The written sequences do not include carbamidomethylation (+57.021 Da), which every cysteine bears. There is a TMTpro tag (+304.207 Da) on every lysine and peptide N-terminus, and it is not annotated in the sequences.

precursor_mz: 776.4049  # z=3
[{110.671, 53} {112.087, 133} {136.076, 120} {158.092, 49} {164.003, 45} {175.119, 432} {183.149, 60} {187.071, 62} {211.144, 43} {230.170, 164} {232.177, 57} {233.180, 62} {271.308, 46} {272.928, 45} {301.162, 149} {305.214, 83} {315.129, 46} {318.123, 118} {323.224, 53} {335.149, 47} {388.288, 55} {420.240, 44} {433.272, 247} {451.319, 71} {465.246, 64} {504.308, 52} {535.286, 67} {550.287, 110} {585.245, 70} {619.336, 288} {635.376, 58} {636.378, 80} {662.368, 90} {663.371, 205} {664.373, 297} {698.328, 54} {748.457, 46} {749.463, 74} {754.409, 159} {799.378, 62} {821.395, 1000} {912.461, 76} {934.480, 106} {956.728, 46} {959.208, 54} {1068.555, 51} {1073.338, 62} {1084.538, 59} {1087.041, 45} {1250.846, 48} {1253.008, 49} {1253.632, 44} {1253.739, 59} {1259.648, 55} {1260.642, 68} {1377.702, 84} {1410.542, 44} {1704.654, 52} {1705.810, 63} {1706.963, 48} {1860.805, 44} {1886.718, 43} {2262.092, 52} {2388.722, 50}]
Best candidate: QADSDIPLDRLTISYCR
Estimated probability: 0.99
Mods: only the fixed ones; Precursor error: +0.7 ppm; Intensity explained: 52%; Bond coverage: 12 of 16; Source protein: Large ribosomal subunit protein mL62 (MRPL58, Q14197); Residues: 67-83; Species: Homo sapiens
Labelled peaks:
  175.119 y1
  335.149 y2
  585.245 y4
  698.328 y5
  799.378 y6
  912.461 y7
  1068.555 y8
  433.272 b1
  504.308 b2
  619.336 b3
  821.395 b5
  934.480 b6
  1259.648 b9
  158.092 y1-NH3
  318.123 y2-NH3
  183.149 int IP-CO
  187.071 int AD
  211.144 int IP
  112.087 Imm-R-NH3
  136.076 Imm-Y
  305.214 cleaved tag
  1260.642 b9 13C

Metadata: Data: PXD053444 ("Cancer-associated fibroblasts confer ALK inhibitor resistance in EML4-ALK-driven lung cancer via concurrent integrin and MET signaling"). The origin of the sample is Homo sapiens. Enzymatic digestion was performed using trypsin. MS/MS on Q Exactive, fragmentation by HCD.